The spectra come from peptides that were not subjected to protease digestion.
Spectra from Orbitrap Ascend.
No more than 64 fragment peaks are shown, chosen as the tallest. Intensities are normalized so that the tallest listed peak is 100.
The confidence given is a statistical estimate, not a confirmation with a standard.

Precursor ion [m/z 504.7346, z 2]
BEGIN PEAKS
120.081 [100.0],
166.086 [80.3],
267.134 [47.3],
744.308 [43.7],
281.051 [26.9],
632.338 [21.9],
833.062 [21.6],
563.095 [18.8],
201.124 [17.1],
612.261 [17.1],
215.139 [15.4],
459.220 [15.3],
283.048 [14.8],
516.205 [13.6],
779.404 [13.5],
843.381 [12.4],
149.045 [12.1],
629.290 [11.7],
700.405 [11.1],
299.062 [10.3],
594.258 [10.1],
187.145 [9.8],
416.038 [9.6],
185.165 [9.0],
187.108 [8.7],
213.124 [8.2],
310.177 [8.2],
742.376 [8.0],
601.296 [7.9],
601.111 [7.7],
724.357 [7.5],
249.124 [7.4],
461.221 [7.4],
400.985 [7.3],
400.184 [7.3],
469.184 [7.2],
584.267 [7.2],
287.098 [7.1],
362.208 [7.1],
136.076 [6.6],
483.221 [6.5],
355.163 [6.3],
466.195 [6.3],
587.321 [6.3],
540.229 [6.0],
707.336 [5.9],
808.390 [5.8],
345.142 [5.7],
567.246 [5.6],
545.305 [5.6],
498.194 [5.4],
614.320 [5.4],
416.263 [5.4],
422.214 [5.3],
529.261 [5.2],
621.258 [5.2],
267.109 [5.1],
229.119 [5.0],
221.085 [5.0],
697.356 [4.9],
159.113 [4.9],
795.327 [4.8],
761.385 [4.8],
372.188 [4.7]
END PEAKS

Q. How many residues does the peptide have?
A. Its length is 9 residues.

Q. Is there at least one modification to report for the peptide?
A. Nope.

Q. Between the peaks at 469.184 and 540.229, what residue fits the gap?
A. The observed gap, 71.045, agrees with the residue mass of alanine (A), 71.037.

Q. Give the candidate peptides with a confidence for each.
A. EHMAAFGVF (90%)

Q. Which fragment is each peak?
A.
m/z 120.08: immonium F
m/z 166.09: y1
m/z 267.11: b2
m/z 469.18: b4
m/z 540.23: b5
m/z 744.31: b7
m/z 843.38: b8
Apparently also in the isolation window: TQDNGILTF (2+), giving y2 267.13, b3 345.14, b5 516.21, b6 629.29, b7 742.38